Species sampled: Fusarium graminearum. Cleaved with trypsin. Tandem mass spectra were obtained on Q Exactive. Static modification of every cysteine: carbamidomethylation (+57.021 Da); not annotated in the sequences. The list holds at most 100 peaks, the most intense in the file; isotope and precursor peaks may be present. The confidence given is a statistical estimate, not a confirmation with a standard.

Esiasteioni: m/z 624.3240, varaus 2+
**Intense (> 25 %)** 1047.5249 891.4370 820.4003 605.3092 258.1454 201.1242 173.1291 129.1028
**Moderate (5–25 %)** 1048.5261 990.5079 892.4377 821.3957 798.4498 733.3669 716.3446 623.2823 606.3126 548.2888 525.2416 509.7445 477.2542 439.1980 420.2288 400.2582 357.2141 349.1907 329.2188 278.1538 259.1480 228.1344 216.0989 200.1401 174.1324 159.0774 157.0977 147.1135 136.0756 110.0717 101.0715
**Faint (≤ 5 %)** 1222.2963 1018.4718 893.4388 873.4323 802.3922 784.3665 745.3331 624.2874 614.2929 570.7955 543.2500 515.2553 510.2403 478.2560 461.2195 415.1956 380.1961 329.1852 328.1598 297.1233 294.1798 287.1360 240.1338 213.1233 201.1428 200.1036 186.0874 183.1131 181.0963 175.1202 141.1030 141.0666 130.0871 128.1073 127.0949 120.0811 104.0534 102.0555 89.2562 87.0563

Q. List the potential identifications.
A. SLGVASQGAGAAMK
Posterior probability: 99%

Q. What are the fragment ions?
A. 101.07 (imm(Q)), 104.05 (imm(M)), 129.10 (y1-18), 130.09 (y1-17), 141.07 (int(AS-18)), 147.11 (y1), 157.10 (int(GV)), 159.08 (int(AS)), 173.13 (a2), 174.13 (a2 iso1), 183.11 (b2-18), 186.09 (int(QG)), 200.10 (int(AGA)), 201.12 (b2), 216.10 (int(SQ)), 228.13 (int(GVA)), 240.13 (b3-18), 258.15 (b3), 259.15 (b3 iso1), 278.15 (y2), 287.14 (int(ASQ)), 329.22 (a4), 349.19 (y3), 357.21 (b4), 420.23 (y4), 477.25 (y5), 478.26 (y5 iso1), 548.29 (y6), 605.31 (y7), 606.31 (y7 iso1), 716.34 (y8-17), 733.37 (y8), 802.39 (y9-18), 820.40 (y9), 873.43 (y10-18), 891.44 (y10), 892.44 (y10 iso1), 893.44 (y10 iso2), 990.51 (y11), 1047.52 (y12), 1048.53 (y12 iso1)

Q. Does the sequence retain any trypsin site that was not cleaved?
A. No missed cleavages.

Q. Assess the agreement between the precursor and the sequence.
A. The theoretical m/z is 624.3243, which gives an error of -0.4 ppm.

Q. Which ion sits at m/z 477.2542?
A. m/z 477.2542 is y5: the last 5 residues (GAAMK), charge 1+.